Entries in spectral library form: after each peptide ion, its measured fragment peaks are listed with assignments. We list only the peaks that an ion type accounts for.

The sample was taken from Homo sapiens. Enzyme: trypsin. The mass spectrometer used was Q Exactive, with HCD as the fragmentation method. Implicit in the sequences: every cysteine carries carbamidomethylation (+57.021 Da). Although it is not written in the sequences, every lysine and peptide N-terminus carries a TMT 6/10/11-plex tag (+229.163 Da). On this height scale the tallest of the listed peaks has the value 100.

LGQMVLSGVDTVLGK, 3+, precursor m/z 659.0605
157.098 : 4 <internal-GV>
173.129 : 4 <internal-LS-CO>
183.113 : 2 <internal-LS-H2O>
199.072 : 5 <internal-DT-H2O>
201.124 : 2 <internal-LS>
217.082 : 10 <internal-DT>
230.171 : 23 <intact tag>
244.129 : 4 <internal-SGV>
272.124 : 3 <internal-GVD>
298.141 : 7 <internal-VDT-H2O>
315.260 : 3 <a1>
316.151 : 2 <internal-VDT>
343.255 : 6 <b1>
359.157 : 7 <internal-SGVD>
376.276 : 28 <y1>
400.277 : 4 <b2>
433.298 : 100 <y2>
500.341 : 4 <a3>
528.335 : 36 <b3>
546.382 : 93 <y3>
645.450 : 9 <y4>
730.449 : 12 <a5>
746.501 : 6 <y5>
758.445 : 71 <b5>
843.530 : 4 <a6>
861.525 : 7 <y6>
871.529 : 31 <b6>
940.551 : 3 <b7-H2O>
958.560 : 15 <b7>
997.571 : 11 <b8-H2O>
1015.582 : 32 <b8>
1086.650 : 3 <a9>
1114.653 : 7 <b9>
1229.679 : 6 <b10>
1312.716 : 8 <b11-H2O>
Conf.: near certain, 99%

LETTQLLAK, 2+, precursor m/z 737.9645
230.170 : 100 <intact tag>
315.259 : 22 <a1>
331.160 : 2 <internal-TTQ>
343.254 : 31 <b1>
376.275 : 52 <y1>
444.299 : 15 <a2>
447.312 : 35 <y2>
472.296 : 39 <b2>
560.396 : 26 <y3>
573.344 : 19 <b3>
646.398 : 8 <a4>
656.385 : 9 <b4-H2O>
673.479 : 12 <y4>
674.391 : 16 <b4>
728.959 : 4 <precursor-H2O^2+>
774.457 : 11 <a5>
784.441 : 4 <b5-H2O>
801.542 : 9 <y5>
802.450 : 37 <b5>
887.540 : 4 <a6>
902.590 : 16 <y6>
915.534 : 32 <b6>
1000.621 : 3 <a7>
1003.637 : 19 <y7>
1028.618 : 22 <b7>
1099.657 : 16 <b8>
1132.675 : 13 <y8>
Conf.: near certain, 99%

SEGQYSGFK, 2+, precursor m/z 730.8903
136.075 : 4 <imm. Y>
230.170 : 100 <intact tag>
289.207 : 3 <a1>
317.202 : 18 <b1>
376.275 : 30 <y1>
418.250 : 12 <a2>
446.243 : 11 <b2>
503.266 : 5 <b3>
523.343 : 13 <y2>
580.363 : 12 <y3>
603.325 : 4 <a4>
631.322 : 14 <b4>
667.397 : 15 <y4>
794.384 : 4 <b5>
830.459 : 5 <y5>
938.443 : 6 <b7>
1015.537 : 14 <y7>
1085.509 : 13 <b8>
Conf.: near certain, 99%

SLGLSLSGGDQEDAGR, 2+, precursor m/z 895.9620
158.092 : 6 <y1-NH3>
175.119 : 12 <y1>
230.170 : 100 <intact tag>
289.207 : 6 <a1>
303.178 : 47 <y3>
317.202 : 17 <b1>
402.291 : 7 <a2>
418.205 : 8 <y4>
430.286 : 12 <b2>
487.308 : 24 <b3>
572.399 : 10 <a4>
600.391 : 13 <b4>
657.293 : 5 <y6-H2O>
658.277 : 6 <y6-NH3>
675.305 : 32 <y6>
687.423 : 19 <b5>
800.508 : 8 <b6>
886.952 : 6 <precursor-H2O^2+>
991.407 : 9 <y10>
1104.493 : 6 <y11>
1116.610 : 14 <b10>
1173.523 : 15 <y12-H2O>
1191.522 : 13 <y12>
1361.623 : 6 <y14>
1474.710 : 8 <y15>
Conf.: near certain, 99%